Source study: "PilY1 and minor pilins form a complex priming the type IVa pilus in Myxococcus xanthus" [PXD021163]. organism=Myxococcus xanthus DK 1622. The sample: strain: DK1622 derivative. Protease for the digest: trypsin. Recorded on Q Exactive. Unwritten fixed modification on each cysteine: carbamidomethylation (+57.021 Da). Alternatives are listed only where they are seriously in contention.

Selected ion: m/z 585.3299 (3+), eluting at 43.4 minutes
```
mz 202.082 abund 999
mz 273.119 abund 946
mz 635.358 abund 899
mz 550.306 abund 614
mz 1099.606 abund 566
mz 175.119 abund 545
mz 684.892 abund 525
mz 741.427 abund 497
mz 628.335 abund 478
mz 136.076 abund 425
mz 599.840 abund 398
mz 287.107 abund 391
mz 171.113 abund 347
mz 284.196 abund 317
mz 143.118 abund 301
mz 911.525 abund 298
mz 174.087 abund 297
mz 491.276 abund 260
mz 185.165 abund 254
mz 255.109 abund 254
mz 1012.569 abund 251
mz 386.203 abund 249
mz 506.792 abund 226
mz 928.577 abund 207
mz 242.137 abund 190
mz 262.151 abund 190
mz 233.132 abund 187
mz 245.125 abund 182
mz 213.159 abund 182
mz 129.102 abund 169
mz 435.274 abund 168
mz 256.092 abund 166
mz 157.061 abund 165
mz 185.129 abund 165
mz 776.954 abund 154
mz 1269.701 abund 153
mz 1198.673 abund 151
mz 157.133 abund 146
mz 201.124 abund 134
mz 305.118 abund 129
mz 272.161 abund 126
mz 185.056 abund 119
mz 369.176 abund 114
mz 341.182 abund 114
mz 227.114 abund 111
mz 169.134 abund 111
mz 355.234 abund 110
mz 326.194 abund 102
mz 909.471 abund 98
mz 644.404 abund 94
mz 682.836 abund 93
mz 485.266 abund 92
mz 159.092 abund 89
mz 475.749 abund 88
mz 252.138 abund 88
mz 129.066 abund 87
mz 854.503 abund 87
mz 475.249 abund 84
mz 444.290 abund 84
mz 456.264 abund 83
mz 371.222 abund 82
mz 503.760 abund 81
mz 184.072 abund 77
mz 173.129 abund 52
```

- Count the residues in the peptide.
  Its length is 17 residues.

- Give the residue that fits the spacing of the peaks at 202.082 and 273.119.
  With a residue mass of 71.037, alanine (A) matches the gap of 71.037.

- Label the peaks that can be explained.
  143.118 is VA-CO internal | 157.133 is AL-CO internal | 171.113 is VA internal | 174.087 is a2 | 175.119 is y1 | 184.072 is b2-H2O | 185.056 is b2-NH3 | 185.129 is AL internal | 185.165 is LV-CO internal | 202.082 is b2 | 213.159 is LV internal | 245.125 is a3 | 255.109 is b3-H2O | 256.092 is b3-NH3 | 272.161 is SAL internal | 273.119 is b3 | 284.196 is ALV internal | 355.234 is ALVA internal | 369.176 is b4-NH3 | 386.203 is b4 | 456.264 is y8(2+) | 491.276 is y4 | 506.792 is y9(2+) | 550.306 is y10(2+) | 599.840 is y11(2+) | 628.335 is y5 | 635.358 is y12(2+) | 684.892 is y13(2+) | 776.954 is y15(2+) | 854.503 is y7 | 911.525 is y8 | 1012.569 is y9 | 1099.606 is y10 | 1198.673 is y11 | 1269.701 is y12

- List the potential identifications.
  1) NSALVAVSTGLLHGMKR (99%)

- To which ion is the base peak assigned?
  m/z 202.082, ion b2, the first 2 residues (NS), charge 1+.